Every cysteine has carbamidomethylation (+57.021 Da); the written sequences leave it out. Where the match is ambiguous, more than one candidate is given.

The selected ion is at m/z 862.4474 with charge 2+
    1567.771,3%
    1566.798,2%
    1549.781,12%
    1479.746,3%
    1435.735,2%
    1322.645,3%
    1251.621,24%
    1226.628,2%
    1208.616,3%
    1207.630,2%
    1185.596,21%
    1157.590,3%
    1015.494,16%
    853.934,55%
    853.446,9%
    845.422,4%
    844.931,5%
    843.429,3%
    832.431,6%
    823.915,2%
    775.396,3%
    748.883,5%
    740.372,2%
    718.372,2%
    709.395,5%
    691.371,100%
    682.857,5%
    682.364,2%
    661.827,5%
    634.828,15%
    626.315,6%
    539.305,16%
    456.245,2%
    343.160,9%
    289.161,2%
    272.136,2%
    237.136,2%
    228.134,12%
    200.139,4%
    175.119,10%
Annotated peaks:
* 175.12 = y1 +R
* 289.16 = y2 +N
* 539.31 = y4 +HL
* 1015.49 = y8
* 634.83 = y10^2 +PR
* 691.37 = y11^2 +I
* 748.88 = y12^2 +D
* 228.13 = b2 +NL
* 343.16 = b3 +D
* 456.25 = b4 +I
* 709.40 = b6 +PR
* 1185.60 = b10
* 1322.65 = b11 +H
* 661.83 = b11^2
* 1435.74 = b12 +L
* 718.37 = b12^2
* 1549.78 = b13 +N
* 775.40 = b13^2
* 272.14 = y2-17
* 1251.62 = y10-17
* 626.32 = y10-17^2
* 682.36 = y11-18^2
* 682.86 = y11-17^2
* 1479.75 = y12-17
* 740.37 = y12-17^2
* 200.14 = a2
* 1157.59 = a10
* 853.45 = precursor-18^2
* 853.93 = precursor-17^2
Proposed peptide: NLDIPRPSYEHLNR
How sure: 99%
Chemical formula: C75H118N24O23
Calculated monoisotopic mass: 1722.8802 Da
Backbone bonds with an ion: 8 of 13
From protein: Tubulin alpha chain (SMACR_04628, A0A8S9A4Y9)
Protein positions: 217-230
Order not fixed by the main ion series: N1-L2, P5-R6, P7-E10

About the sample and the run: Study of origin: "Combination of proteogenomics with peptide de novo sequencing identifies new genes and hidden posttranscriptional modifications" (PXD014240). The sample analysed here came from Sordaria macrospora. Recorded for this sample: strain: R19027 (wild type); genotype: wild type; genome: PRJNA391581; material: mycelium; time: 7 days; medium: BMM liquid medium; method: trypsin digestion, pH 8. The protease here was trypsin.